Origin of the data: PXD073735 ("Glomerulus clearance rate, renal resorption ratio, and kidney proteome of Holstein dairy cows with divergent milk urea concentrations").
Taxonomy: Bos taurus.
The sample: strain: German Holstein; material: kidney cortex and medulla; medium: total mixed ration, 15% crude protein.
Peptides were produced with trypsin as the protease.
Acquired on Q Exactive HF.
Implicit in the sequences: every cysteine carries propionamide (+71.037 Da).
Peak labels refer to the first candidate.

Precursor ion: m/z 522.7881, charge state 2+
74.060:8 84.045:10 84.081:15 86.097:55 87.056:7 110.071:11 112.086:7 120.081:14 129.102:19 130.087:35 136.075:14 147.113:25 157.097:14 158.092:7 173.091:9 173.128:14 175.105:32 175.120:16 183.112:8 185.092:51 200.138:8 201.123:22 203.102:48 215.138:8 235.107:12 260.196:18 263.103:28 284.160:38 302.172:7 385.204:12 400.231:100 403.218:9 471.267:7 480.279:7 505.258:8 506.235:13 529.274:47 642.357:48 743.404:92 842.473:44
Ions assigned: y1 +R 175.120, y4 +PAG 400.231, y5 +E 529.274, y6 +L 642.357, y7 +T 743.404, y8 +V 842.473, b2 +TT 203.102, b3 +V 302.172, b4 +T 403.218, y1-NH3 158.092, b2-H2O 185.092, b3-H2O 284.160, b4-H2O 385.204, a1 74.060, a2 175.105, internal TV-CO 173.128, internal TV-H2O 183.112, internal TV 201.123, internal TL 215.138, immonium E-H2O 84.045, immonium L/I 86.097, immonium R-NH3 112.086
First choice: TTVTLEPAGR
Est. probability: 0.99
Theoretical neutral mass: 1043.5611 Da
Explained intensity: 72%
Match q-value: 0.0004
Organism: Bos taurus
Peptide ends: one end was not made by the enzyme